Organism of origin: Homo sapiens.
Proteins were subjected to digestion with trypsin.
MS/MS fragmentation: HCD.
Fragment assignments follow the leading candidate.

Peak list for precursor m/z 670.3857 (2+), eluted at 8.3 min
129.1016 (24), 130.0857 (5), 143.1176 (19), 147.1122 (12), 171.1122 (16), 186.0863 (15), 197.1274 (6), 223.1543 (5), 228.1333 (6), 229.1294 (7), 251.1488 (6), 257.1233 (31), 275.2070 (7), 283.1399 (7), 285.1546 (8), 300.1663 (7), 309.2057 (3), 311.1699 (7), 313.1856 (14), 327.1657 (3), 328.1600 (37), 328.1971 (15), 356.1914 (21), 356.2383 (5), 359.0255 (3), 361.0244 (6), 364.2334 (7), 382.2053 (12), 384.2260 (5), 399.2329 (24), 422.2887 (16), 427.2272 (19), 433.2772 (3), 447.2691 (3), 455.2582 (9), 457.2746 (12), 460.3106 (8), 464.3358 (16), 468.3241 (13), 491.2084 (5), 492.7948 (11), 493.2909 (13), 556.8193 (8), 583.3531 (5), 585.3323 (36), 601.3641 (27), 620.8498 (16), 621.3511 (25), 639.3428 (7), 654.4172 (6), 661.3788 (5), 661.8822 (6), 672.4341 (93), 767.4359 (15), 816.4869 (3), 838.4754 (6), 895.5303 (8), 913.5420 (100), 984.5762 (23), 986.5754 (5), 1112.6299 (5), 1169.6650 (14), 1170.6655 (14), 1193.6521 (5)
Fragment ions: {"147.1122": "y1", "275.2070": "y2", "433.2772": "y4", "601.3641": "y6", "816.4869": "y8", "913.5420": "y9", "457.2746": "y9(2+)", "984.5762": "y10", "492.7948": "y10(2+)", "1112.6299": "y12", "556.8193": "y12(2+)", "1169.6650": "y13", "585.3323": "y13(2+)", "620.8498": "y14(2+)", "171.1122": "b2", "228.1333": "b3", "285.1546": "b4", "356.1914": "b5", "427.2272": "b6", "1193.6521": "b14", "129.1016": "y1-H2O", "130.0857": "y1-NH3", "583.3531": "y6-H2O", "895.5303": "y9-H2O", "143.1176": "a2", "328.1971": "a5", "399.2329": "a6", "661.3788": "parent-H2O(2+)", "186.0863": "int AGG", "257.1233": "int AGGA", "313.1856": "int PSK", "327.1657": "int AAPS", "455.2582": "int PASAK", "661.8822": "parent-H2O(2+)+i", "1170.6655": "y13+i"}
Peptide call: VAGGAAPSKPASAKK [very strong]
Theoretical neutral mass: 1338.7619 Da | Error: -3.8 ppm | Share of listed intensity explained: 61% | Backbone bonds with an ion: 11 of 14 | Precursor neutral mass: 1338.757 Da | Order taken from the database: S8-K9, P10-A11, S12-A13